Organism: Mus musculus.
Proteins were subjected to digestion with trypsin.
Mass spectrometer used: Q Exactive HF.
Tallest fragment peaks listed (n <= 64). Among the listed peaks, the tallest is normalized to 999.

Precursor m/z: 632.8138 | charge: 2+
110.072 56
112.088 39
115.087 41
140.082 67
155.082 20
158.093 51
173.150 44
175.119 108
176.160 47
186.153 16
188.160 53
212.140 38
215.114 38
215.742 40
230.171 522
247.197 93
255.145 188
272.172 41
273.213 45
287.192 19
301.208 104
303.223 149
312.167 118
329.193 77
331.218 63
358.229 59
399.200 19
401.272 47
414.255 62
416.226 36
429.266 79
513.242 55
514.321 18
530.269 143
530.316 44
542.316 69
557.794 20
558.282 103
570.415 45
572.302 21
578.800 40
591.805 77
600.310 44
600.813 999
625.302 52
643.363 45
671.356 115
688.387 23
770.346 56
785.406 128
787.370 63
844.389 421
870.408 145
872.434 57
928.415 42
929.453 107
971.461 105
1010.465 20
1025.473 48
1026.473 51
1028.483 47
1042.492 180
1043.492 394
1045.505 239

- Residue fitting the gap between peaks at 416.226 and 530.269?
  The gap comes to 114.043. The residue that fits is asparagine (N), residue mass 114.043.

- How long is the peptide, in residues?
  It has 9 residues.

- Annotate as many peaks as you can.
  175.119: y1, 272.172: y2, 329.193: y3, 416.226: y4, 530.269: y5, 787.370: y7, 331.218: b1, 158.093: y1-NH3, 255.145: y2-NH3, 312.167: y3-NH3, 399.200: y4-NH3, 513.242: y5-NH3, 770.346: y7-NH3, 870.408: y8-CH4SO, 414.255: b2-CH4SO, 542.316: b3-CH4SO, 671.356: b4-CH4SO, 785.406: b5-CH4SO, 872.434: b6-CH4SO, 929.453: b7-CH4SO, 303.223: a1, 600.813: precursor-CH4SO++, 112.088: immonium R-NH3, 230.171: intact tag

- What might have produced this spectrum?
    [TMT6plex]-TM[Oxidation]QENSGPR [almost certain, 99%]

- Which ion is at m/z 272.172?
  The peak at m/z 272.172 is y2: the last 2 residues (PR), charge 1+.

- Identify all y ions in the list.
  y1, y2, y3, y4, y5 and y7.

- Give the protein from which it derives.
  Complement C1s-1 subcomponent (C1s2, Q8CFG8), residues 678 to 686; it is shared, with other genes numbering 1.

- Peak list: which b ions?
  b1.